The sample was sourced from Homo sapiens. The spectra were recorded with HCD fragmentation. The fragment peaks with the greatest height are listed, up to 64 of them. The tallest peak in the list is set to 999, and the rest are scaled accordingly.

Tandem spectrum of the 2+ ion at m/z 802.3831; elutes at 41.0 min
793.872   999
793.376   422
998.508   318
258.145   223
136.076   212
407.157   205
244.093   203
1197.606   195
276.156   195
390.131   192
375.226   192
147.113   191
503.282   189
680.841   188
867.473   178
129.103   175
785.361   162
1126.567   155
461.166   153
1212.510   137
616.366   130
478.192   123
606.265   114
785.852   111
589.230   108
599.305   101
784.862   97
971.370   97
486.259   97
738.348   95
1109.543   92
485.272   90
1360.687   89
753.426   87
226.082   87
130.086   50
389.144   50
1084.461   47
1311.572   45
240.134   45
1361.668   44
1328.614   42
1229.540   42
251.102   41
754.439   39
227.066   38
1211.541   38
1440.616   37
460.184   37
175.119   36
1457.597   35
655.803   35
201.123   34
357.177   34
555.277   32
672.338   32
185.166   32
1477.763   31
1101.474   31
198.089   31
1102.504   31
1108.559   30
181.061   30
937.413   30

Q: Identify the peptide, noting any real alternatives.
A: QDYAQMNHIQVEK (near certain)

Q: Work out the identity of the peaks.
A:
793.872	parent-NH3^2+
793.376	parent-H2O^2+
998.508	y8
258.145	y2-H2O
136.076	Y immonium
407.157	b3
244.093	b2
1197.606	y10
276.156	y2
390.131	b3-NH3
375.226	y3
147.113	y1
503.282	y4
680.841	y11^2+
867.473	y7
129.103	y1-H2O
1126.567	y9
461.166	b4-NH3
1212.510	b10-NH3
616.366	y5
478.192	b4
606.265	b10-H2O^2+
589.230	b5-NH3
599.305	y10^2+
971.370	b8-NH3
486.259	y4-NH3
738.348	y12^2+
1109.543	y9-NH3
485.272	y4-H2O
1360.687	y11
753.426	y6
226.082	b2-H2O
130.086	y1-NH3
389.144	b3-H2O
1084.461	b9-NH3
1311.572	b11-NH3
1328.614	b11
1229.540	b10
227.066	b2-NH3
1211.541	b10-H2O
1440.616	b12-NH3
460.184	b4-H2O
655.803	b11-H2O^2+
357.177	internal QVE
555.277	y9-NH3^2+
1101.474	b9
1108.559	y9-H2O

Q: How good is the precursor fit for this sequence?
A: Calculation gives m/z 802.3803, hence an error of +3.5 ppm.